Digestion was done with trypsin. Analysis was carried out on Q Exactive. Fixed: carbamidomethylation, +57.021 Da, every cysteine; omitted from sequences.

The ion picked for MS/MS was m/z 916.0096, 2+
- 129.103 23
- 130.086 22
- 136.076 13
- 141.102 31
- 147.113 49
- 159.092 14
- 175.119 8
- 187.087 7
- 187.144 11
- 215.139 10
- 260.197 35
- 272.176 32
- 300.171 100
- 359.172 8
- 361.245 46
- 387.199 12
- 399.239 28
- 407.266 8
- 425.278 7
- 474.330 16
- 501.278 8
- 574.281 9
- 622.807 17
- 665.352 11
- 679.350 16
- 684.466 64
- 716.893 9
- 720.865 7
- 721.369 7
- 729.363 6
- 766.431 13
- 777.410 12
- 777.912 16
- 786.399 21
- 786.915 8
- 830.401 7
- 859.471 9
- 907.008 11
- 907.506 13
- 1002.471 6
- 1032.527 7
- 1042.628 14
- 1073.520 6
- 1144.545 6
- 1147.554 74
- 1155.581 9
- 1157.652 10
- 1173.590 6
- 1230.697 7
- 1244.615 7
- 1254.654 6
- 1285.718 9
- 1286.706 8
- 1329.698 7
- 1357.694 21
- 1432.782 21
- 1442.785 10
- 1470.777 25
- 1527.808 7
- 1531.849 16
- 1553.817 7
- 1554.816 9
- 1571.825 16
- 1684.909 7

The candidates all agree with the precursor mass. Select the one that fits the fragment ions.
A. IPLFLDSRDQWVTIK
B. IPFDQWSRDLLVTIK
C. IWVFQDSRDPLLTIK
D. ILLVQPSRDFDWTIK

C, sequence IWVFQDSRDPLLTIK. Count the b and y ions that match: 8 for A, 9 for B, 25 for C and 8 for D.

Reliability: 0.99
Ions assigned:
- y1+, 147.113
- y2+, 260.197
- y3+, 361.245
- y4+, 474.330
- y6+, 684.466
- y9+, 1042.628
- y10+, 1157.652
- y11+, 1285.718
- y12+, 1432.782
- y12++, 716.893
- y13+, 1531.849
- y13++, 766.431
- y14++, 859.471
- b2+, 300.171
- b3+, 399.239
- b8+, 1032.527
- b9+, 1147.554
- b9++, 574.281
- b10+, 1244.615
- b10++, 622.807
- b11+, 1357.694
- b11++, 679.350
- b12+, 1470.777
- b13+, 1571.825
- b14+, 1684.909
- y1-H2O+, 129.103
- y1-NH3+, 130.086
- b13-H2O+, 1553.817
- b13-H2O++, 777.410
- a2+, 272.176
- a11+, 1329.698
- a12+, 1442.785
- p-H2O++, 907.008
- p-NH3++, 907.506
- internal LT-CO, 187.144
- internal LT, 215.139
- internal DSR, 359.172
- internal PLLT, 425.278
- immonium W, 159.092
- b13-H2O++ 13C, 777.912
- y11+ 13C, 1286.706
- b13-H2O+ 13C, 1554.816